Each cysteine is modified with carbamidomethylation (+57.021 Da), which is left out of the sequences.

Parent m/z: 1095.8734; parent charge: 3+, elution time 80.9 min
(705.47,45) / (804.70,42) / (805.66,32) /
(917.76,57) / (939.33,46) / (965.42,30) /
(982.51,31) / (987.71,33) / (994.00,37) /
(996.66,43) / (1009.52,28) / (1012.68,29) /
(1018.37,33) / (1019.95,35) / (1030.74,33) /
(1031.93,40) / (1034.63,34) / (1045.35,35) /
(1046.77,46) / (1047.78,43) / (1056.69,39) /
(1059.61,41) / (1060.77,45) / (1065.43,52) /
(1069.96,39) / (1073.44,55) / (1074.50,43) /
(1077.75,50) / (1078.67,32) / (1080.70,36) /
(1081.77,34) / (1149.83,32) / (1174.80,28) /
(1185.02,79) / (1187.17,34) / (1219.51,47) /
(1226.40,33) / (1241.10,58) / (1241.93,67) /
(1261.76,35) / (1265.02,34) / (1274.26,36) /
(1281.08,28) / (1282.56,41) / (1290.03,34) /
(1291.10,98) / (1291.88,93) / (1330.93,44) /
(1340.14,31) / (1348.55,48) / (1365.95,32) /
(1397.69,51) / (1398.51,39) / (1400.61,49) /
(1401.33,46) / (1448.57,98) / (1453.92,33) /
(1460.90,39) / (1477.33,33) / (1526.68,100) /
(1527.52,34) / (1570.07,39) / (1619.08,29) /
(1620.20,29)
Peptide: GVEMDAYEVGQ(+0.98)EVKVEIFSAGEIVDVTGVSK, possible or GVEMDAYEVGQEVKVEIFSAGEIVDVTGVSK as its M+1 isotope, unlikely
The 1 Da shift has two readings: isotope or deamidation.
Fragment annotation under the best match:
y7+: 705.47
y8+: 804.70
y9+: 917.76
y10+: 1046.77
y12+: 1174.80
y13+: 1261.76
b19++: 1056.69
b23++: 1241.93
b28++: 1477.33

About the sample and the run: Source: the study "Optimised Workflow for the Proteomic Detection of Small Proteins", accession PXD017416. Species of origin: Bacillus subtilis subsp. subtilis str. 168. Experimental condition: strain: 168 trp+; material: cells (intracellular proteins); extract: Arg-C digest; method: LTQ Orbitrap Elite, CID. Fragmentation was done with CID. Fragments were measured at unit resolution, so match them within 0.5 m/z.